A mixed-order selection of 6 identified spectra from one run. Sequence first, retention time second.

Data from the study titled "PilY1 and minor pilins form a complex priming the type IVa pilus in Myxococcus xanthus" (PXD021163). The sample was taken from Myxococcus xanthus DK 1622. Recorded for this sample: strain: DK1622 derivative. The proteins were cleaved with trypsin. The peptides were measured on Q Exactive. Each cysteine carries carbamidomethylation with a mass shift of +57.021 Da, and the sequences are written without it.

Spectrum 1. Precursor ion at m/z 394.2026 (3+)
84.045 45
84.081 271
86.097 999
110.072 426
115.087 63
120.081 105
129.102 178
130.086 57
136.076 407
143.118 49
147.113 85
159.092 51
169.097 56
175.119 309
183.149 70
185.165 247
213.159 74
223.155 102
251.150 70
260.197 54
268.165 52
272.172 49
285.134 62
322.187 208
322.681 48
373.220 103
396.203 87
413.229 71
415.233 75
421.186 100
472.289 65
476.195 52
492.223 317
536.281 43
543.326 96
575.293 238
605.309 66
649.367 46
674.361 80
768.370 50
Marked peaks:
- y1, 175.119
- y3, 421.186
- y4, 492.223
- y5, 605.309
- y6, 768.370
- b3, 413.229
- b3-NH3, 396.203
- internal FH, 285.134
- Imm-K-NH3, 84.081
- Imm-L/I, 86.097
- Imm-H, 110.072
- Imm-F, 120.081
- Imm-Y, 136.076
Potential peptides:
1) KFHYIAMDR	0.99
tR = 25.7 min

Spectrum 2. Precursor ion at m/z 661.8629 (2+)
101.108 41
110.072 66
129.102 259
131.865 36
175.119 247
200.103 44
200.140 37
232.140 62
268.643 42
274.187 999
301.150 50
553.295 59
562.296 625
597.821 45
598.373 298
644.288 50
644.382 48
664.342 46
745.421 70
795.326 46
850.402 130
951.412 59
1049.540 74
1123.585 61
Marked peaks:
- y1, 175.119
- y2, 274.187
- y6, 644.382
- y7, 745.421
- y11, 1123.585
- y11++, 562.296
- y12++, 597.821
- b2, 200.140
- b11, 1049.540
- y11-H2O++, 553.295
- a1, 101.108
- Imm-H, 110.072
Potential peptides:
1) KAPSGHTALADVR	0.99
tR = 13.7 min

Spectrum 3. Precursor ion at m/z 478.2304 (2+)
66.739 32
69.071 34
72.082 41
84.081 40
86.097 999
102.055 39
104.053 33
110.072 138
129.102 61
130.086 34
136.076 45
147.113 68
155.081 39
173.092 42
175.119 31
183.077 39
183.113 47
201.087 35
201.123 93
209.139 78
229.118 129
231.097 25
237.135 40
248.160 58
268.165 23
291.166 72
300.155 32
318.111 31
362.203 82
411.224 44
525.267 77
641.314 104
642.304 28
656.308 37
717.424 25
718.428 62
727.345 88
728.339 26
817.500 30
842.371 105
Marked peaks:
- y1, 147.113
- y3, 291.166
- y4, 362.203
- y5, 525.267
- y6, 656.308
- y7, 727.345
- y8, 842.371
- b2, 229.118
- b3, 300.155
- y1-H2O, 129.102
- y1-NH3, 130.086
- y4-NH3++, 173.092
- a2, 201.123
- internal DAM, 318.111
- Imm-K-NH3, 84.081
- Imm-L/I, 86.097
- Imm-M, 104.053
- Imm-Y, 136.076
Potential peptides:
1) IDAMYAGSK	0.99
tR = 21.3 min

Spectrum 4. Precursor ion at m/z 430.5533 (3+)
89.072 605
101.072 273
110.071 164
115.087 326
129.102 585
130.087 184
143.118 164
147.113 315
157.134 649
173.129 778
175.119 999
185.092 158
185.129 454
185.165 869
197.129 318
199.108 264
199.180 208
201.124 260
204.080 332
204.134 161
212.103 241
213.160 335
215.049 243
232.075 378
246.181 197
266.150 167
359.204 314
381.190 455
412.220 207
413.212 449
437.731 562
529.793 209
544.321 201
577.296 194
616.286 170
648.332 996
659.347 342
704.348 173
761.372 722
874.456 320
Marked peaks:
- y1, 175.119
- y3, 359.204
- y5, 544.321
- y6, 704.348
- y7, 761.372
- y7++, 381.190
- y8, 874.456
- y8++, 437.731
- y10++, 529.793
- b2, 232.075
- a2, 204.080
Potential peptides:
1) ACAIIGCGKPSR	0.99
tR = 17.6 min

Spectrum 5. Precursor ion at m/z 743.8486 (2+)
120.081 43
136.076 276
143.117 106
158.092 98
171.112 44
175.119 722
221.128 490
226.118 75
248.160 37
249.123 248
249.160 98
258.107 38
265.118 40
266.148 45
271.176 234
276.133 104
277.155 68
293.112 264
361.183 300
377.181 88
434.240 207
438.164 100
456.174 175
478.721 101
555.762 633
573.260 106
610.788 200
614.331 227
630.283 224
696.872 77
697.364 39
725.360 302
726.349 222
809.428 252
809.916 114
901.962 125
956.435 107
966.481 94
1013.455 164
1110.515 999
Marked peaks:
- y1, 175.119
- y3, 361.183
- y5, 573.260
- y6, 630.283
- y9, 956.435
- y9++, 478.721
- y10, 1013.455
- y11, 1110.515
- y11++, 555.762
- b2, 249.123
- b3, 377.181
- y1-NH3, 158.092
- y12-H2O++, 610.788
- a2, 221.128
- internal QP, 226.118
- internal FQ, 276.133
- Imm-F, 120.081
Potential peptides:
1) TFQPGPTQGPDGER	0.99
tR = 24.4 min

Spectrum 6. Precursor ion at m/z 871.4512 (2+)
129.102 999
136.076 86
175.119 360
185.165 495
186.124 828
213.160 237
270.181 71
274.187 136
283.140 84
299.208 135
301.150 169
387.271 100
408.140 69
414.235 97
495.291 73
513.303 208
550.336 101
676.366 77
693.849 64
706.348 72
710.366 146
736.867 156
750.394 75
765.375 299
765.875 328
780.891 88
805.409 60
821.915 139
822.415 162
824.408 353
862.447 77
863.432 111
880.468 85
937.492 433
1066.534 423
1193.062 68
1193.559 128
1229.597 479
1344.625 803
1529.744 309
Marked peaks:
- y1, 175.119
- y2, 274.187
- y3, 387.271
- y4, 550.336
- y5, 710.366
- y6, 824.408
- y7, 937.492
- y8, 1066.534
- y9, 1229.597
- y10, 1344.625
- y11++, 736.867
- y12, 1529.744
- y12++, 765.375
- y13++, 821.915
- b2, 213.160
- b3, 270.181
- b5, 513.303
- b6, 676.366
- b7, 805.409
- b5-H2O, 495.291
- a2, 185.165
- precursor-H2O++, 862.447
- internal GK, 186.124
- internal LGK, 299.208
- internal GKD, 301.150
- internal DYE, 408.140
- internal LGKD, 414.235
- Imm-Y, 136.076
- y12++ 13C, 765.875
- y13++ 13C, 822.415
Potential peptides:
1) VLGKDYELNCYLVR	0.99
tR = 59.0 min